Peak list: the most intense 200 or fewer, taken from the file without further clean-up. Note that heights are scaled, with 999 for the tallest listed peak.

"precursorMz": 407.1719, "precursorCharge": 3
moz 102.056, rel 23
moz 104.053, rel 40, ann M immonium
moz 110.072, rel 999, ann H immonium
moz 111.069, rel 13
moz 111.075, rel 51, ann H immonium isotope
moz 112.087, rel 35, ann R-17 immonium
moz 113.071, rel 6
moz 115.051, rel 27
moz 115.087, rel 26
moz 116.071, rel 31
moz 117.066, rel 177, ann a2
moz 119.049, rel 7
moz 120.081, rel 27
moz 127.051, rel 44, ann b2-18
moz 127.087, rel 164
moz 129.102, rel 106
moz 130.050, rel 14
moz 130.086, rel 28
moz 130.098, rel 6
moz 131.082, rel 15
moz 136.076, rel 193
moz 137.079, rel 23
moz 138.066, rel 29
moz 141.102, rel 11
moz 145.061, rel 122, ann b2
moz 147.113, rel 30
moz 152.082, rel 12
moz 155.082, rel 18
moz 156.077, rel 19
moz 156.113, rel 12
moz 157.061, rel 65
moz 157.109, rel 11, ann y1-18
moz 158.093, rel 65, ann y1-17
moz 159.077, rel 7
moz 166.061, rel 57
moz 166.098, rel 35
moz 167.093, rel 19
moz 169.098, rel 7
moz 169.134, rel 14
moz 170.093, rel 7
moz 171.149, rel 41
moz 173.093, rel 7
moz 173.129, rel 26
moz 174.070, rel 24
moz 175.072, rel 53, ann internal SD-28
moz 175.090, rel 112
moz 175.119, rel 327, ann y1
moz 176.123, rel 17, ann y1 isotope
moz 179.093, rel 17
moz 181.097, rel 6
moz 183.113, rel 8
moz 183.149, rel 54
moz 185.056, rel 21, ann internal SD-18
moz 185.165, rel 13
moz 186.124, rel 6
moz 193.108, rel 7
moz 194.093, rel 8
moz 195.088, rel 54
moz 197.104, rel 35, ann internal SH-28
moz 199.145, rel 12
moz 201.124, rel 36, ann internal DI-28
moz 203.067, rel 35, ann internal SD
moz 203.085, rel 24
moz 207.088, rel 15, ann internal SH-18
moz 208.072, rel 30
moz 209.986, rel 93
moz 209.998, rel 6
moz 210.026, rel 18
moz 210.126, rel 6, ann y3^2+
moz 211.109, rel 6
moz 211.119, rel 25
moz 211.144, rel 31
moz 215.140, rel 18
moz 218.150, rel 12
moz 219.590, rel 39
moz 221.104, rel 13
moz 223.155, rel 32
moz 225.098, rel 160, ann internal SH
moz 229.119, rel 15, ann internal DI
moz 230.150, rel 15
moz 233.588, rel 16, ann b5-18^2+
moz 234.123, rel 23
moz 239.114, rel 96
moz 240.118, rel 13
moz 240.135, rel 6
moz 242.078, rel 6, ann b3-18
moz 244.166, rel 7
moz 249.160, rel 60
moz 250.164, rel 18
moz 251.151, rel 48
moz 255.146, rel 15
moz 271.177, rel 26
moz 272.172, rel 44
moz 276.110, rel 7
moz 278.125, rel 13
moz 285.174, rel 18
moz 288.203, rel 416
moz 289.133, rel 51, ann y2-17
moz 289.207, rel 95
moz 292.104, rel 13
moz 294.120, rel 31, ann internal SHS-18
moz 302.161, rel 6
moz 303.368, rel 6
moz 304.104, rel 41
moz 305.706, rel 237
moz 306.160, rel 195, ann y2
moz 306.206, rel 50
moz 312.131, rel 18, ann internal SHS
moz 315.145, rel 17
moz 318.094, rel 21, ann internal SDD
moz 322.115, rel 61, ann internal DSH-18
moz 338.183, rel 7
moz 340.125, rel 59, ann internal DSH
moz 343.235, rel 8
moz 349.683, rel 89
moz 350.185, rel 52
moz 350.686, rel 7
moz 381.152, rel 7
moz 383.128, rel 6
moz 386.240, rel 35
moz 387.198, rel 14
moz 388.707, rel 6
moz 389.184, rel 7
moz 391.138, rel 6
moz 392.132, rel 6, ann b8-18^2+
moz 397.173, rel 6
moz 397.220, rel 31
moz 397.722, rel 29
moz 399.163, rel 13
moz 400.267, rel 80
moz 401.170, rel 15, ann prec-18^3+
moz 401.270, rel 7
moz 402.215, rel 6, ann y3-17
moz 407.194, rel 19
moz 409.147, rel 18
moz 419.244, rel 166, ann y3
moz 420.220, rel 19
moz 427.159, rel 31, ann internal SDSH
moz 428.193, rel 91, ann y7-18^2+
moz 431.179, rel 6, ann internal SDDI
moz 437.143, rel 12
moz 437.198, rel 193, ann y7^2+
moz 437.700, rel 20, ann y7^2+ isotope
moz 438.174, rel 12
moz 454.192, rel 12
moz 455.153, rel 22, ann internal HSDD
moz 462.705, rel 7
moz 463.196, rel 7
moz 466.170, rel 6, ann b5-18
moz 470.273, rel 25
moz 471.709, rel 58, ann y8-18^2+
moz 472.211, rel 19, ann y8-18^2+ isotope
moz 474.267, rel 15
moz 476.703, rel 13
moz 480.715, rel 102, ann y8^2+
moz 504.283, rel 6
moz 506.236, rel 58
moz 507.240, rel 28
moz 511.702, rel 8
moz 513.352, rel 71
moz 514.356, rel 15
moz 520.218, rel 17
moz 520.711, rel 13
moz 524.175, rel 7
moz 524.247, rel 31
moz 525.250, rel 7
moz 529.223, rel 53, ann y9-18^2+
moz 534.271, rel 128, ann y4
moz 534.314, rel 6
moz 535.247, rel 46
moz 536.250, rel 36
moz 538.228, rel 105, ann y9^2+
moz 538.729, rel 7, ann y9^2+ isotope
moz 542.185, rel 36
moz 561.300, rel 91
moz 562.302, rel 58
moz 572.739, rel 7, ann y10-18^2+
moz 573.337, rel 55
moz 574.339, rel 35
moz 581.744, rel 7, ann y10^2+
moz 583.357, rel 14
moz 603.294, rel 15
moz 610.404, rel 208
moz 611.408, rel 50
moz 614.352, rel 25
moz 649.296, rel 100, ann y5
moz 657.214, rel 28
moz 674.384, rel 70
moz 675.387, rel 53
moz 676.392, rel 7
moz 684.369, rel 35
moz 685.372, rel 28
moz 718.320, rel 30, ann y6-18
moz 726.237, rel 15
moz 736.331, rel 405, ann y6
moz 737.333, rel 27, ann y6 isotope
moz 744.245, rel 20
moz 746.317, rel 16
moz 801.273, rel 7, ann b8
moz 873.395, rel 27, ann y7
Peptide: GSDSHSDDIMR, probability 0.99
Mods: none; Chemical formula: C46H74N16O21S; Matched intensity: 47%; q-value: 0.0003; Order not shown by the fragments: none

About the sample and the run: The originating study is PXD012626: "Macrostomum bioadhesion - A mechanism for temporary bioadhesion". Biological source: Macrostomum lignano. Recorded for this sample: strain: DV1; material: tail tissue; extract: deglycosylated. enzyme=trypsin. The spectra come from Q Exactive, and fragmentation was by HCD.